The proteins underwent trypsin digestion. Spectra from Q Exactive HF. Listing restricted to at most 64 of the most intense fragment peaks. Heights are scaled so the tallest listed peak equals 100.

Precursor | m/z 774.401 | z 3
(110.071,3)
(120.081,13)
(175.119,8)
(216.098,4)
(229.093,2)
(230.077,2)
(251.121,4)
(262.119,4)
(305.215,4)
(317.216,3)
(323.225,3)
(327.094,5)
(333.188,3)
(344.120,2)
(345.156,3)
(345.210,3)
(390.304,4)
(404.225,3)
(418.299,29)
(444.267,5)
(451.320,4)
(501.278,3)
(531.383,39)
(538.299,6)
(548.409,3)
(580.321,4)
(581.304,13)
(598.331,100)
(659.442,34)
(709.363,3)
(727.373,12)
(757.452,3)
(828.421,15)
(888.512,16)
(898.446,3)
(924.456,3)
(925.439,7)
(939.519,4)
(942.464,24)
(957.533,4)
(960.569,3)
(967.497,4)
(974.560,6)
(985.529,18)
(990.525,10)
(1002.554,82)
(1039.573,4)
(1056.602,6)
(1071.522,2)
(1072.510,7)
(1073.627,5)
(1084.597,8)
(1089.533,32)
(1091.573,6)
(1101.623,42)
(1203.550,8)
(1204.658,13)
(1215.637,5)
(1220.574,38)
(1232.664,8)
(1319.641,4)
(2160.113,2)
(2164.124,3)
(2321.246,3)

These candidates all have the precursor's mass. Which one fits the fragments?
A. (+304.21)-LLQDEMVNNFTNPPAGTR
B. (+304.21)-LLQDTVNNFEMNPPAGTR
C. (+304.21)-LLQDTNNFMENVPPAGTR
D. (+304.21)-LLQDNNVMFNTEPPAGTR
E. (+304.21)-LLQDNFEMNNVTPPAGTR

D

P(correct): 0.99
Explained peaks:
* 598.331 = y(6)
* 1002.554 = b(6)
* 1101.623 = b(7)
* 531.383 = b(2)
* 1220.574 = y(11)
* 659.442 = b(3)
* 1089.533 = y(10)
* 418.299 = b(1)
* 942.464 = y(9)
* 985.529 = b(6)-NH3
* 888.512 = b(5)
* 828.421 = y(8)
* 120.081 = F immonium
* 581.304 = y(6)-NH3
* 727.373 = y(7)
* 1084.597 = b(7)-NH3
* 1232.664 = b(8)
* 1203.550 = y(11)-NH3
* 175.119 = y(1)
* 925.439 = y(9)-NH3
* 1072.510 = y(10)-NH3
* 974.560 = a(6)
* 1073.627 = a(7)
* 1215.637 = b(8)-NH3
* 305.215 = intact tag
* 216.098 = internal NT
* 1319.641 = y(12)
* 262.119 = internal FN
* 390.304 = a(1)
* 580.321 = y(6)-H2O
* 333.188 = y(3)
* 501.278 = y(5)
* 404.225 = y(4)
* 924.456 = y(9)-H2O
* 345.156 = internal NVM
* 709.363 = y(7)-H2O
* 344.120 = internal DNN
* 230.077 = internal DN
* 1071.522 = y(10)-H2O
* 229.093 = internal NN